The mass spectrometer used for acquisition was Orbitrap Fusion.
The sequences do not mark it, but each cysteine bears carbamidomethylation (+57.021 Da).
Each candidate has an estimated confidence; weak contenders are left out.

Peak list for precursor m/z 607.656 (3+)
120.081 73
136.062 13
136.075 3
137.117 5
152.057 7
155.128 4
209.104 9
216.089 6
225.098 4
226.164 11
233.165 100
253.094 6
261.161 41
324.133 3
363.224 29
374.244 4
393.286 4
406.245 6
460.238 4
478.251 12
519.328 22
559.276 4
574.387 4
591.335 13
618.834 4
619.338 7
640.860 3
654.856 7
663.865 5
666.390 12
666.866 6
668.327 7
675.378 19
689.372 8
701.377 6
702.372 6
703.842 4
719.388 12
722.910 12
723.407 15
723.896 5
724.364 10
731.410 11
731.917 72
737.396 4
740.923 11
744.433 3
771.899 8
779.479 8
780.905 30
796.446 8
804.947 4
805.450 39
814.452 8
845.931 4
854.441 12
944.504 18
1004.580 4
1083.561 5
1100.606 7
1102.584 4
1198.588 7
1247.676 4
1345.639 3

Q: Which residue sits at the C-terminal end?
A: K, that is, lysine.

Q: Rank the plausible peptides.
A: LFIIR[Label:13C(6)15N(4)]GS[Phospho]PQQIDHAK[Label:13C(6)15N(2)] - firm

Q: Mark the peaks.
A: imm(F) = 120.081 | y1-H2O = 137.117 | y1 = 155.128 | int(HA) = 209.104 | int(DH-CO) = 225.098 | y2 = 226.164 | a2 = 233.165 | int(DH) = 253.094 | b2 = 261.161 | int(DHA) = 324.133 | y3 = 363.224 | b3 = 374.244 | int(IIR[Label:13C(6)15N(4)]) = 393.286 | y4-H2O = 460.238 | y4 = 478.251 | y5 = 591.335 | y11-H3PO4 2+ = 618.834 | y12-H3PO4 2+ = 675.378 | y6-H2O = 701.377 | y6-NH3 = 702.372 | y6 = 719.388 | y12 2+ = 724.364 | y13-H3PO4 2+ = 731.917 | y13-H2O 2+ = 771.899 | b7-H3PO4 = 779.479 | y13 2+ = 780.905 | y14-H3PO4 2+ = 805.450 | y14-NH3 2+ = 845.931 | y14 2+ = 854.441 | y8 = 944.504